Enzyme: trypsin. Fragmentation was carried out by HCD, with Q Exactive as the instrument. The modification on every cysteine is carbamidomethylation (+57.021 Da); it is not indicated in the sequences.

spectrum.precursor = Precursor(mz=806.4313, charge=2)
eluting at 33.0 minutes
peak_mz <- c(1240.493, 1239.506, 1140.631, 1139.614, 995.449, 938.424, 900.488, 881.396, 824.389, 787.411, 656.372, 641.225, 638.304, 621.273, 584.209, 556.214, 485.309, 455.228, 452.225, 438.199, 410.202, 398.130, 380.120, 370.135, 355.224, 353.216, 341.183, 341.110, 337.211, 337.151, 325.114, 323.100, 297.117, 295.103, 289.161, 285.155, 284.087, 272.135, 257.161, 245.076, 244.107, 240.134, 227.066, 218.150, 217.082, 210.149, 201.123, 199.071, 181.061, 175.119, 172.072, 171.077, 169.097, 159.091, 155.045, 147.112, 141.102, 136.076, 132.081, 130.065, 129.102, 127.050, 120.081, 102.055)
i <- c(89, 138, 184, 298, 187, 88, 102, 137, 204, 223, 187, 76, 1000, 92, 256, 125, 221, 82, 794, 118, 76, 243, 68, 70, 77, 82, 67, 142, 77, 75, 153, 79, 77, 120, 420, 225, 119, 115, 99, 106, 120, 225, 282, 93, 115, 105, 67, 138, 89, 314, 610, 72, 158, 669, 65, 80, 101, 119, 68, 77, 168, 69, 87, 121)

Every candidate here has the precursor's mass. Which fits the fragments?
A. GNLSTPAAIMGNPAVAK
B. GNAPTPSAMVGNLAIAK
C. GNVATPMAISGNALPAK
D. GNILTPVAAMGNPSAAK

GNLSTPAAIMGNPAVAK, candidate A.

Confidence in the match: very high
Peak identities:
m/z 129.10: y1-H2O
m/z 147.11: y1
m/z 155.05: b2-NH3
m/z 172.07: b2
m/z 201.12: y2-NH3
m/z 218.15: y2
m/z 240.13: int. PAA
m/z 257.16: a3
m/z 285.16: b3
m/z 341.18: int. TPAA
m/z 353.22: int. PAAI
m/z 455.23: b5-H2O
m/z 485.31: y5
m/z 656.37: y7
m/z 787.41: y8
m/z 900.49: y9
m/z 1139.61: y12